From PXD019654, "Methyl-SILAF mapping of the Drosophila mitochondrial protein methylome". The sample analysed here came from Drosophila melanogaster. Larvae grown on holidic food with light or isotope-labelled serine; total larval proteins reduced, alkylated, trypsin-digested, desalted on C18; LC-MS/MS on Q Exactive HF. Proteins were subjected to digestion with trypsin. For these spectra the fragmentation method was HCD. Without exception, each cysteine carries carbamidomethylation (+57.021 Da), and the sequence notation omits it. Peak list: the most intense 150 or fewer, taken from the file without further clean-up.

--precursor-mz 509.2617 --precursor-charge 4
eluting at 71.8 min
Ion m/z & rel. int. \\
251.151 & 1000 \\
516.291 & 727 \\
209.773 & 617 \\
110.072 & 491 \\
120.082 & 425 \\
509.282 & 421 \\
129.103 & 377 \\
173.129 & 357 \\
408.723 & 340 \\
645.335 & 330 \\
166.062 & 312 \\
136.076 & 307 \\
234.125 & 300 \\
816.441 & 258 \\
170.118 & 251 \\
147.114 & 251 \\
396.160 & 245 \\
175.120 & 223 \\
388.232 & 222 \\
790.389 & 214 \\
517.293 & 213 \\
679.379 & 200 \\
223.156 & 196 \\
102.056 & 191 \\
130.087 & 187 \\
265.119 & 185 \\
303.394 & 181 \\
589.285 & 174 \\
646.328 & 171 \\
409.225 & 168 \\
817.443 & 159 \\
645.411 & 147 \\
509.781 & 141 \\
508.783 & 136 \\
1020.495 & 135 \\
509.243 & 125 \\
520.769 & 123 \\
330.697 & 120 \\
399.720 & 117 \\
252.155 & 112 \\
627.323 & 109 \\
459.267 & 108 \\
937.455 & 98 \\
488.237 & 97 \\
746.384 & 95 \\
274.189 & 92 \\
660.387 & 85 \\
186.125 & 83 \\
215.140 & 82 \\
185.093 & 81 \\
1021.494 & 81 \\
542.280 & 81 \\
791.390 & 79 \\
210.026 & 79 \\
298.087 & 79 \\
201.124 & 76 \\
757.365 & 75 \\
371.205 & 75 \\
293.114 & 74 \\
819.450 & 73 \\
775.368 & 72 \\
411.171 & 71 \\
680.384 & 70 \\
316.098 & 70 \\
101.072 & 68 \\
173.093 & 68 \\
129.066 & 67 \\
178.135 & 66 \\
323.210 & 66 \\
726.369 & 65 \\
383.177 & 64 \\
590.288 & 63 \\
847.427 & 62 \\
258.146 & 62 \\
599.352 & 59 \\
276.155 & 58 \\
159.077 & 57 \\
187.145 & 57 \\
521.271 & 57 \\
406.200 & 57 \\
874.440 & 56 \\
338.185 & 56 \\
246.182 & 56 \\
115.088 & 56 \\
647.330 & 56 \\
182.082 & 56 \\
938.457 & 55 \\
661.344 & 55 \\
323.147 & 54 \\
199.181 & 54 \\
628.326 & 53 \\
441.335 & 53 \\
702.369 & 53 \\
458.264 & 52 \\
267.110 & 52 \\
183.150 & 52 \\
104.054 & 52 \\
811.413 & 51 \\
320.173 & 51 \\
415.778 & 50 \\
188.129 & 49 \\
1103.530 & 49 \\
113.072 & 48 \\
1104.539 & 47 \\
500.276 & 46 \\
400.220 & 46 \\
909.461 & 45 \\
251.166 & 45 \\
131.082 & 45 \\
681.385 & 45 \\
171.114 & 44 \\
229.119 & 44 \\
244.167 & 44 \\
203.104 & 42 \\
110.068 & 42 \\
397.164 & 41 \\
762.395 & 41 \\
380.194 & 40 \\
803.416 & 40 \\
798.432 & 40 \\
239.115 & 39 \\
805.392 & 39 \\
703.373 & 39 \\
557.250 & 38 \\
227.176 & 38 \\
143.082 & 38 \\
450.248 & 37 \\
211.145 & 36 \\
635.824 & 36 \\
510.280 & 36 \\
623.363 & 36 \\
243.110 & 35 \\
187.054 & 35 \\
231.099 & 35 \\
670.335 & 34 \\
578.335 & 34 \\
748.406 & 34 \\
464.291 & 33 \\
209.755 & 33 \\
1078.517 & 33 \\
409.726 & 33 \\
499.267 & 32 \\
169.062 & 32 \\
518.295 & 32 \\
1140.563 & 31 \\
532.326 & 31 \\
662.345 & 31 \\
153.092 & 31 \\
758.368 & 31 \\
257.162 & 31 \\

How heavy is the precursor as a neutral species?
Take the m/z, subtract 1.00728, multiply what remains by 4, and you get 2033.018 Da.

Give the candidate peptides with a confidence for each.
LHPLAHNQEFTTEGANVR, 99%

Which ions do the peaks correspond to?
b2 (251.151), y5 (516.291), imm H (110.072), imm F (120.082), y6 (645.335), y1 (175.120), y3 (388.232), y5 isotope (517.293), a2 (223.156), imm E (102.056), b9^2 (520.769), b2 isotope (252.155), y6-H2O (627.323), y4 (459.267), y7 (746.384), y2 (274.189), y3-NH3 (371.205), imm Q (101.072), y8 (847.427), b9^2 isotope (521.271), PLAHNQ internal (661.344), AHN internal (323.147), y6-H2O isotope (628.326), b11-H2O^2 (635.824), GAN internal (243.110), y5-NH3 (499.267), y5 2nd isotope (518.295), b5 (532.326), PLAHNQ internal isotope (662.345), y2-NH3 (257.162)

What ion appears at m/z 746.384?
m/z: 746.384 | Ion: y7 | Description: the last 7 residues (TEGANVR), charge 1+

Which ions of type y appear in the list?
y1, y2, y3, y4, y5, y6, y7 and y8.

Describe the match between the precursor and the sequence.
The mass error is +4.8 ppm, as the calculated m/z is 509.2592.

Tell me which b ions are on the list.
b2, b5 and b9.